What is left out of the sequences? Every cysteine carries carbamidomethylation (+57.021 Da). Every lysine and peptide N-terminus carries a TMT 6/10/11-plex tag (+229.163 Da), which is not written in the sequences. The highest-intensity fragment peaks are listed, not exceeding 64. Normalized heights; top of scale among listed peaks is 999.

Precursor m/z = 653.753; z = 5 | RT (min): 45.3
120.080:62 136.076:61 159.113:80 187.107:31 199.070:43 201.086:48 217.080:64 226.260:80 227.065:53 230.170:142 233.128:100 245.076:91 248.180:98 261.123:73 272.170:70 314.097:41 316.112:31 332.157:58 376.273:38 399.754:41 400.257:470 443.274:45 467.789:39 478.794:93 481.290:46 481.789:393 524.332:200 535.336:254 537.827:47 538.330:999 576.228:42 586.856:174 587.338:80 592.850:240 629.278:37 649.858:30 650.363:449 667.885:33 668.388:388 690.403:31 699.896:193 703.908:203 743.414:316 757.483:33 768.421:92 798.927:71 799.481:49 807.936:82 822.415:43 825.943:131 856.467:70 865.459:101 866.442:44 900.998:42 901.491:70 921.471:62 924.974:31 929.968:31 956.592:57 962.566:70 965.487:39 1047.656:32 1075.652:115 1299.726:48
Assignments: y_2 +PR (272.170) | y_4 +QK (757.483) | y_5++ +Q (443.274) | y_6++ +A (478.794) | y_7++ +L (535.336) | y_8++ +D (592.850) | y_9 +D (1299.726) | y_9++ (650.363) | y_10++ +V (699.896) | y_11++ +S (743.414) | y_12++ +E (807.936) | y_14++ +ED (929.968) | y_15++ +A (965.487) | b_3++ +KPD (400.257) | b_4 +Y (962.566) | b_4++ (481.789) | b_5 +L (1075.652) | b_5++ (538.330) | b_6++ +P (586.856) | b_7++ +Y (668.388) | b_8++ +A (703.908) | b_9++ +E (768.421) | b_10++ +D (825.943) | y_12-H2O++ (798.927) | b_12-H2O++ (924.974) | a_5 (1047.656) | int. SV-CO (159.113) | int. SV (187.107) | int. ES-H2O (199.070) | int. AE (201.086) | int. ES (217.080) | int. ED-H2O (227.065) | int. PY-CO (233.128) | int. ED (245.076) | int. PY (261.123) | int. AED (316.112) | int. PYA (332.157) | int. PYAED (576.228) | immonium Y (136.076) | intact tag (230.170)
Peptide: KPDYLPYAEDESVDDLAQQKPR
P(correct): 0.99
Other possibilities: n/a
PTMs: only the fixed ones
Chemical formula: C137[13C]12H233N32[15N]3O46
Share of listed intensity explained: 81%
Cleavages seen: 17 of 21
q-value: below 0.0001
Source protein: U4/U6.U5 tri-snRNP-associated protein 1 (SART1, O43290)
Position in protein: 310-331
Protein's organism: Homo sapiens
Neutral mass: 3263.729 Da

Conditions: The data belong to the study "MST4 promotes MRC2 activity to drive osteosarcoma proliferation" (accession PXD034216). Sample from Homo sapiens. Peptides were produced with trypsin as the protease. Data were collected with HCD fragmentation on Orbitrap Fusion.